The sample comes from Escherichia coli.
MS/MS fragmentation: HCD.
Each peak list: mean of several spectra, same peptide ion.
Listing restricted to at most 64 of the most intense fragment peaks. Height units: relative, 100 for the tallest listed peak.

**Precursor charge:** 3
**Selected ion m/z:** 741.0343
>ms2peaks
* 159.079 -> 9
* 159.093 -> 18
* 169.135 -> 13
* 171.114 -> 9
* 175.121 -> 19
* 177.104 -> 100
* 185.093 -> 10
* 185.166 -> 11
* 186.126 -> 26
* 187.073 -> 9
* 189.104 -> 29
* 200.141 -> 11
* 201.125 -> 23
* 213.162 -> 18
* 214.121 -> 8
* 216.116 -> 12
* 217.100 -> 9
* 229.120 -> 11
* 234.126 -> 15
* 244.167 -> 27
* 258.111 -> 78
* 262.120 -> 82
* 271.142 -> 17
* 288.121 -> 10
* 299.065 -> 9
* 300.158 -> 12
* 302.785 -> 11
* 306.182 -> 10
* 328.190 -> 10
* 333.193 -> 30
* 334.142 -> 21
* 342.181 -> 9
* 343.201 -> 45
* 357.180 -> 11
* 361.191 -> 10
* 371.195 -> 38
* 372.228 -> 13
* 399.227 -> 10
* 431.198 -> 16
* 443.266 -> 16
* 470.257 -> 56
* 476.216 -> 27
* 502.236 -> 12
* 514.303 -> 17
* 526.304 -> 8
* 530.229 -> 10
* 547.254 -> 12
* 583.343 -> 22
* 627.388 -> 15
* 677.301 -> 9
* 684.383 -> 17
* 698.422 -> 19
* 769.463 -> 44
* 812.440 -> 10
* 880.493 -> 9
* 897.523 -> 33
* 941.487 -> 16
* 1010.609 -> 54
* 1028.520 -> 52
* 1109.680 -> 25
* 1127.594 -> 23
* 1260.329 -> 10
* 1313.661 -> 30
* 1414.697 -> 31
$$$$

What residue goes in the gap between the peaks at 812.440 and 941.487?
The residue matching the gap of 129.047 is glutamate (E), residue mass 129.043.

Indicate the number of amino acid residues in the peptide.
20 residues.

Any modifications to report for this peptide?
Yes, it bears carbamidomethylation on the N-terminus.

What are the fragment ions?
175.12: y1+
333.19: y3+
470.26: y4+
583.34: y5+
684.38: y6+
812.44: y7+
941.49: y8+
1028.52: y9+
1127.59: y10+
1313.66: y12+
1414.70: y13+
262.12: b2+
361.19: b3+
476.22: b4+
547.25: b5+
177.10: a1+
234.13: a2+
288.12: internal-TGE
334.14: internal-DAF
343.20: internal-QTI

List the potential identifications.
[+57.0215]-FGVDAFITGEVSEQTIHSAR
Chance of being right: 99%
Alternatives: none found

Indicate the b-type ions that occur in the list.
b2, b3, b4 and b5.

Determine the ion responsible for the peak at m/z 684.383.
The signal at m/z 684.383 is annotated y6+: the last 6 residues (TIHSAR), charge 1+.